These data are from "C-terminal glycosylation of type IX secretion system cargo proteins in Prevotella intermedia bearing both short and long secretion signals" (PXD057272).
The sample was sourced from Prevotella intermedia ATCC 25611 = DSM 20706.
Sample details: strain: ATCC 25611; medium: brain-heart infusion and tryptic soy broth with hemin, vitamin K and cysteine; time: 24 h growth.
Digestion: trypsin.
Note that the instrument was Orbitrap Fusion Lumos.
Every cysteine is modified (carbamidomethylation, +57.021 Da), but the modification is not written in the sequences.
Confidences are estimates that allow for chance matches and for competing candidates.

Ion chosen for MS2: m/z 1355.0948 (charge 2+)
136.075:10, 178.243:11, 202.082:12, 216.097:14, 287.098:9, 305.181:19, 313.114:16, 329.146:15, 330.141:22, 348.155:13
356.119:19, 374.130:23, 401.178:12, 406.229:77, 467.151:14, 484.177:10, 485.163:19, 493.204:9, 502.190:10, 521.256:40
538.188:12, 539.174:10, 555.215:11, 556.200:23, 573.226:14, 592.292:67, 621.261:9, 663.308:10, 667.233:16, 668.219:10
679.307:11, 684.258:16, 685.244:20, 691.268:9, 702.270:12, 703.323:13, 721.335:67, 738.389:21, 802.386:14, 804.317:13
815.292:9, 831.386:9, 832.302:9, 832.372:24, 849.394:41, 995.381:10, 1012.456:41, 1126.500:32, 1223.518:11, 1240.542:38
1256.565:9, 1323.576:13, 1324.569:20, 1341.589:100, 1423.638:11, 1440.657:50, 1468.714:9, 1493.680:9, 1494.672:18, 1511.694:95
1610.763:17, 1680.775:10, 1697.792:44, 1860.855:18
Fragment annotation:
136.075  imm(Y)
202.082  NS internal
216.097  SQ internal
287.098  b3
305.181  y3
329.146  QAE internal
330.141  NSQ internal
348.155  AEF internal
356.119  b4-H2O
374.130  b4
401.178  NSQA internal
406.229  y4
484.177  b5-H2O
485.163  b5-NH3
493.204  TNNY internal
502.190  b5
521.256  y5
555.215  b6-H2O
556.200  b6-NH3
573.226  b6
592.292  y6
684.258  b7-H2O
685.244  b7-NH3
702.270  b7
703.323  y7-H2O
721.335  y7
831.386  y8-H2O
832.302  b8-NH3
832.372  y8-NH3
849.394  y8
995.381  b9-NH3
1012.456  y9
1126.500  y10
1223.518  y11-NH3
1240.542  y11
1323.576  y12-H2O
1324.569  y12-NH3
1341.589  y12
1423.638  y13-NH3
1440.657  y13
1493.680  y14-H2O
1494.672  y14-NH3
1511.694  y14
1610.763  y15
1680.775  y16-NH3
1697.792  y16
1860.855  y17
Plausible peptides:
1. GDNSQAEFYSVAVTNNYQEADTGTK (confidence 99%)
Modifications: none
Calculated monoisotopic mass: 2708.1838 Da
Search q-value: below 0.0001
Order not shown by the fragments: G1-N3, G23-K25